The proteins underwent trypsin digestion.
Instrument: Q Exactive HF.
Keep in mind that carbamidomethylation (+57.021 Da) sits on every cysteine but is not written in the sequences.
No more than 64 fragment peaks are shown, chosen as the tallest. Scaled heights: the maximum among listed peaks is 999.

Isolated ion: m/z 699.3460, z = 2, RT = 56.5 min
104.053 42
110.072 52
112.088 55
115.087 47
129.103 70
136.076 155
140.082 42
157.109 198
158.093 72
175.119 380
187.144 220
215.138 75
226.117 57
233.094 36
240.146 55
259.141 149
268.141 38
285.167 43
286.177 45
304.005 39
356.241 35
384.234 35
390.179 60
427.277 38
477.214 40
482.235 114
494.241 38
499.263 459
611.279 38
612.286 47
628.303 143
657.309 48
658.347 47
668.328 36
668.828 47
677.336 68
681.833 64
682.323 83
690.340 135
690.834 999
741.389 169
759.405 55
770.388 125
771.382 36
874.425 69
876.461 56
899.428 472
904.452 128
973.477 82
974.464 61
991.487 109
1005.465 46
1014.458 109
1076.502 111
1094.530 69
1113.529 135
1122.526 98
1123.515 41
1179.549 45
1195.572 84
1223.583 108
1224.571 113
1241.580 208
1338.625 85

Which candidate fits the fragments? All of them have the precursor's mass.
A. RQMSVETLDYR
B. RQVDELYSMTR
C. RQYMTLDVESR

Option B.

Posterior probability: 99%
Annotated peaks: 104.053: imm M, 112.088: imm R-NH3, 136.076: imm Y, 157.109: y1-H2O, 158.093: y1-NH3, 175.119: y1, 233.094: internal MT, 259.141: y2-NH3, 268.141: b2-NH3, 285.167: b2, 356.241: a3, 384.234: b3, 390.179: y3-NH3, 477.214: y4-NH3, 482.235: b4-NH3, 494.241: y4, 499.263: b4, 611.279: b5-NH3, 612.286: b10++, 628.303: b5, 657.309: y5, 690.340: prec-H2O++, 690.834: prec-NH3++, 741.389: b6, 770.388: y6, 876.461: a7, 899.428: y7, 904.452: b7, 973.477: b8-H2O, 974.464: b8-NH3, 991.487: b8, 1014.458: y8, 1094.530: a9, 1113.529: y9, 1122.526: b9, 1195.572: a10, 1223.583: b10, 1224.571: y10-NH3, 1241.580: y10